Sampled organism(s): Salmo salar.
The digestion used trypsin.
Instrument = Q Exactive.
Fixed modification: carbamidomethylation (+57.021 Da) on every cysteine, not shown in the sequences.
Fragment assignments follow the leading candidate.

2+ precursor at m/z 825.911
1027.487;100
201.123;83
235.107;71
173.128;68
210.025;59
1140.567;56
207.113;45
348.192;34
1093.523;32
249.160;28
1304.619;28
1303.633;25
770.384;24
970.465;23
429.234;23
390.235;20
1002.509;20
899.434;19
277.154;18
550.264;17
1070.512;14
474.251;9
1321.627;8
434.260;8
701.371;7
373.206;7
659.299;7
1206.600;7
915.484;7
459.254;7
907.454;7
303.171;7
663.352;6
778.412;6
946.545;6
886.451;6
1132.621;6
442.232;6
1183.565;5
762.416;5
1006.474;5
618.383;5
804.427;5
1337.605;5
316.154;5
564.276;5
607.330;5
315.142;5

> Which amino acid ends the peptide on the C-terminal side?
R, arginine.

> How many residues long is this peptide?
Number of residues: 14.

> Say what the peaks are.
y5 at 607.330; y6 +Y at 770.384; y7 +E at 899.434; y8 +A at 970.465; y9 +G at 1027.487; y10 +L at 1140.567; y11 +Y at 1303.633; b2 +SF at 235.107; b3 +L at 348.192; y4-NH3 at 459.254; b6-H2O at 663.352; a2 at 207.113; int(LY-CO) at 249.160; int(LY) at 277.154; int(LYL) at 390.235

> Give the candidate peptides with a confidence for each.
SFLYLGAEYMSTIR 0.99

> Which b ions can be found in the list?
b2 and b3.